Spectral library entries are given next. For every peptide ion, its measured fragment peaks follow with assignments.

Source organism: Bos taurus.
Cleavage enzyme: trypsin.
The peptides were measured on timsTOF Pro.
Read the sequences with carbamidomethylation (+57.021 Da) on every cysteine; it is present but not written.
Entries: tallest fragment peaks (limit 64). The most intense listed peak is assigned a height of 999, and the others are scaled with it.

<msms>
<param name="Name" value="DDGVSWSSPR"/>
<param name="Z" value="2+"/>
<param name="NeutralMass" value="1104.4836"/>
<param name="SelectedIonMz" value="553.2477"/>
<x>213.104 224.073 232.060 233.068 255.142 288.086 293.073 301.166 302.117 305.117 323.124 323.135 341.144 342.172 349.656 358.117 359.153 359.199 360.137 387.146 388.176 398.641 399.093 413.645 413.661 414.165 416.261 421.659 429.227 431.160 446.234 449.680 470.247 476.744 481.737 491.264 494.706 529.335 544.749 545.277 598.254 601.323 602.316 615.230 632.309 636.212 658.390 702.330 703.397 719.344 769.429 776.425 787.399 787.420 818.423 819.410 838.323 855.326 866.457 875.430 888.476 893.439 953.493 975.503</x>
<RelativeIntensity>20 24 18 18 42 75 20 18 24 24 18 30 77 24 19 19 47 32 21 50 19 24 18 25 18 35 39 17 23 18 131 24 23 40 39 50 27 24 22 23 20 27 24 21 202 18 36 18 82 999 21 37 19 35 17 20 48 84 44 134 83 40 38 50</RelativeIntensity>
<ion>"" "" "" "" "y2-NH3" "b3" "" "" "" "" "" "" "" "y3-NH3" "" "" "a4" "y3" "" "b4" "" "" "" "" "" "" "" "" "" "" "y4" "" "" "" "" "" "" "" "" "" "" "" "" "" "y5" "" "" "y6-NH3" "" "y6" "" "" "" "" "y7" "" "" "" "" "y8" "" "" "" ""</ion>
</msms>
Certainty: confident